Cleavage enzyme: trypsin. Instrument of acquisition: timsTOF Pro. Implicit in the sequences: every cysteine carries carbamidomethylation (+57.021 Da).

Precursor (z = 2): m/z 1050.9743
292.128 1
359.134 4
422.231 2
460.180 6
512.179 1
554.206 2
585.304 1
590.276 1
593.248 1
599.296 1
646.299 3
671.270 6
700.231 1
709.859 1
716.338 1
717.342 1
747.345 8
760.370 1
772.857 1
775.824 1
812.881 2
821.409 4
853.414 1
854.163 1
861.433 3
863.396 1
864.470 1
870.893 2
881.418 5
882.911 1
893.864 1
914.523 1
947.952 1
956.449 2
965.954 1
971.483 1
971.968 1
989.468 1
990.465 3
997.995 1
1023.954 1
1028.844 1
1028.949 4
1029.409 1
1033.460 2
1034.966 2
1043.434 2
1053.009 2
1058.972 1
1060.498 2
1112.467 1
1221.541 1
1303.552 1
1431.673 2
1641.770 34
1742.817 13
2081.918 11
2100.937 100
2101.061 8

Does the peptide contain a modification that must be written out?
No, none.

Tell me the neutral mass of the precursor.
Take the m/z, subtract 1.00728, multiply what remains by 2, and you get 2099.934 Da.

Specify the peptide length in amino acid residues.
Number of residues: 18.

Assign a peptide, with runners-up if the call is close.
* DGWTPNPLCAEITCDVPR - 0.99

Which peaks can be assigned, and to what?
- 2100.937: parent
- 1641.770: y(14)
- 1742.817: y(15)
- 747.345: y(6)
- 671.270: b(6)
- 460.180: b(4)
- 881.418: b(8)
- 359.134: b(3)
- 646.299: y(5)
- 956.449: y(16)-17^2+
- 1060.498: y(9)
- 812.881: y(14)-17^2+
- 863.396: b(8)-18
- 989.468: y(8)
- 853.414: a(8)
- 772.857: y(13)^2+
- 1112.467: b(10)